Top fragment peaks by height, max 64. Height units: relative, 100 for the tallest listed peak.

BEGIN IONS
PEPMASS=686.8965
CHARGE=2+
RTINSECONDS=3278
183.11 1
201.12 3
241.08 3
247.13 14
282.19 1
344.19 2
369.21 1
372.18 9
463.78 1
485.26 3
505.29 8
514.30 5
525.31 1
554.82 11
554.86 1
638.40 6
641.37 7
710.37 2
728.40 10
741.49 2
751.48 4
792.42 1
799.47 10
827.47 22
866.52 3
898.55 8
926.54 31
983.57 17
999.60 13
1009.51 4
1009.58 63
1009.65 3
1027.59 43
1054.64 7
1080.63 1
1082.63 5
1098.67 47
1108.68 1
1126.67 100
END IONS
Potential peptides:
1. [Acetyl]-TDLLRSVVTVID 0.90
Mods: acetylation on the N-terminus
Molecular formula: C60H105N15O21
Calculated monoisotopic mass: 1371.7609 Da
Error: +12.7 ppm
Bonds covered: 8 of 11
Source protein: Filaggrin-2 (FLG2, Q5D862)
Position in protein: 2-13
Observed mass: 1371.778 Da
Order not shown by the fragments: T1-L3, I11-D12
Matched peaks: 201.12 = internal VT, 247.13 = y2, 344.19 = a3, 372.18 = b3, 485.26 = b4, 505.29 = b9-H2O^2, 514.30 = b9^2, 554.82 = b10-H2O^2, 641.37 = b5, 728.40 = b6, 799.47 = a7, 827.47 = b7, 898.55 = a8, 926.54 = b8, 999.60 = a9, 1009.58 = b9-H2O, 1027.59 = b9

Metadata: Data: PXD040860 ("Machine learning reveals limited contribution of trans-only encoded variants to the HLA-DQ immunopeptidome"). In terms of species, the sample is from Homo sapiens. Recorded for this sample: run type: fraction series; strain: IHW09031; material: HLA-homozygous B lymphoblastoid cells; medium: RPMI with 15% fetal bovine serum and sodium pyruvate; extract: HLA-DQ-bound peptides (SPVL3 antibody affinity eluate); fraction: RP-HPLC fraction 16. No enzymatic digestion preceded the measurement of these peptides. Spectrometer: TripleTOF 5600.